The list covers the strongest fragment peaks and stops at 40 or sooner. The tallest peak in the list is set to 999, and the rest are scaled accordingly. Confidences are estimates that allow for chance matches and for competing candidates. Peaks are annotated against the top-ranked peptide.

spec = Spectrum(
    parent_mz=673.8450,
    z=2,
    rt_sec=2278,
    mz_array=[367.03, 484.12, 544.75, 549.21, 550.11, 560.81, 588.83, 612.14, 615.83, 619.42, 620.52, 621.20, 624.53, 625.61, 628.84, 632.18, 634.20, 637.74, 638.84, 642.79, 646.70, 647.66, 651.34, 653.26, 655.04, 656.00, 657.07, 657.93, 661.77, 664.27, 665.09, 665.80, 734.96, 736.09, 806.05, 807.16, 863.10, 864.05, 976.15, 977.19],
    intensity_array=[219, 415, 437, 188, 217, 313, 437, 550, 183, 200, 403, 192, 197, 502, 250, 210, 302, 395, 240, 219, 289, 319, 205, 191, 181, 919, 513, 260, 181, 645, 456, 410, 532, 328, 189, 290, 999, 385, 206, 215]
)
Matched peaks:
484.12 → b5
549.21 → y5
588.83 → y12 2+
612.14 → b7
734.96 → y7
736.09 → y7 iso1
806.05 → y8
863.10 → y9
864.05 → y9 iso1
976.15 → y10
ID: AVSLLGAGESDEAK, high, 90%
Modified residues: none; Molecular formula: C56H95N15O23; Theoretical neutral mass: 1345.6725 Da; Mass error: +2.2 ppm; Share of listed intensity explained: 31%

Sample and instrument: Peptides were generated by digestion with trypsin. Acquired with CID fragmentation. Fragment masses are of low resolution, good to about 0.5 m/z.